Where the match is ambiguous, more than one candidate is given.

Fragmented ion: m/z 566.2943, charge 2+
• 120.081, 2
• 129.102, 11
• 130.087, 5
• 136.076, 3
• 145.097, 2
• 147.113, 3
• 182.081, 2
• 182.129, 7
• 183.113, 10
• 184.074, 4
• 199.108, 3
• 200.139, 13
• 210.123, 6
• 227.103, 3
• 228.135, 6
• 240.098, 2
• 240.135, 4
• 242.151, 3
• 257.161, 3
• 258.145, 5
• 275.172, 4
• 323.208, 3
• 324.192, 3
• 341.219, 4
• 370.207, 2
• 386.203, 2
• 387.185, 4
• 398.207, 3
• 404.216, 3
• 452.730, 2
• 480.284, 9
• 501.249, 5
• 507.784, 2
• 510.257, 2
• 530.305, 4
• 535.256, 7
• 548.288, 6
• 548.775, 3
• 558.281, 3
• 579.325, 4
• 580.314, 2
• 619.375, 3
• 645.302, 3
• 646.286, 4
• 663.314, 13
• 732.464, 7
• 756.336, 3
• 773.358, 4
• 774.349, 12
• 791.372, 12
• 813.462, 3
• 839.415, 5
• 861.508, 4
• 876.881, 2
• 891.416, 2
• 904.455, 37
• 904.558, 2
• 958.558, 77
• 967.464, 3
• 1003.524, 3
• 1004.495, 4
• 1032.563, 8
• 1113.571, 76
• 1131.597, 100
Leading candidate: QVIQQMEQK
Confidence in the match: 99%
Formula: C47H82N14O16S
Precursor error: -1.2 ppm
Intensity explained: 34%
Bond coverage: 8 of 8
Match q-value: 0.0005
From protein: Nucleobindin-2 (NUCB2, P80303)
Position in protein: 391-399
What each peak is: 129.102 is y1-H2O, 130.087 is y1-NH3, 147.113 is y1, 200.139 is a2, 210.123 is b2-H2O, 228.135 is b2, 257.161 is y2-H2O, 258.145 is y2-NH3, 275.172 is y2, 323.208 is b3-H2O, 324.192 is b3-NH3, 341.219 is b3, 370.207 is internal IQQ, 386.203 is y3-H2O, 387.185 is y3-NH3, 404.216 is y3, 452.730 is y7 2+, 501.249 is internal IQQM, 535.256 is y4, 579.325 is b5-H2O, 580.314 is b5-NH3, 645.302 is y5-H2O, 646.286 is y5-NH3, 663.314 is y5, 773.358 is y6-H2O, 774.349 is y6-NH3, 791.372 is y6, 839.415 is b7-H2O, 904.455 is y7, 967.464 is b8-H2O, 1003.524 is y8

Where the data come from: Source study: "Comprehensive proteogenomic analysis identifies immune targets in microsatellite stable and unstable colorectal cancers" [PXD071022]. Source species: Homo sapiens. These are peptides measured without any protease digest. Spectrometer: Orbitrap Ascend.